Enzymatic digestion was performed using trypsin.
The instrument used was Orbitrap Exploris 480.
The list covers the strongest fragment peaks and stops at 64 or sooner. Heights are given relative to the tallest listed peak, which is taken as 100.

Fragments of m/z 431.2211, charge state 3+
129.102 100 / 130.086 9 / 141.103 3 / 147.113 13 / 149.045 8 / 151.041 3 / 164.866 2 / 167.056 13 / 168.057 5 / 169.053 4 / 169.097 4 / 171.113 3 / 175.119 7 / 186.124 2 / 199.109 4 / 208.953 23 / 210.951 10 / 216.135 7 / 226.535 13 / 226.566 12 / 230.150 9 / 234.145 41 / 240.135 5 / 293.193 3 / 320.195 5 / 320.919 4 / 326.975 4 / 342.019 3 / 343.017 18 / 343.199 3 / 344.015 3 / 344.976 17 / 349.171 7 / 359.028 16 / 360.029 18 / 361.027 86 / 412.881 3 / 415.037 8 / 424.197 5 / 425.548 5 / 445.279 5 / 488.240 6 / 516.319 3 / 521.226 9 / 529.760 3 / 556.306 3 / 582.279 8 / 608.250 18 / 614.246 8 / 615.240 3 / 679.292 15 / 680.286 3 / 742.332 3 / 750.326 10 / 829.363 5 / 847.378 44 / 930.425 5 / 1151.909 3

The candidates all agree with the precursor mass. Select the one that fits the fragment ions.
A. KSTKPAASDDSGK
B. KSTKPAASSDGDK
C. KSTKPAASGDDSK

It's C: KSTKPAASGDDSK. Matched b and y ions by option: 11 for A, 11 for B and 14 for C.

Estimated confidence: firm, 99%
Peak annotations:
129.102: y1-H2O
130.086: y1-NH3
147.113: y1
199.109: b2-NH3
216.135: b2
234.145: y2
240.135: internal PAA
349.171: y3
424.197: y9++
425.548: precursor-NH3+++
445.279: b4
488.240: y10++
521.226: y5
529.760: b11++
582.279: y12++
608.250: y6
679.292: y7
750.326: y8
829.363: y9-H2O
847.378: y9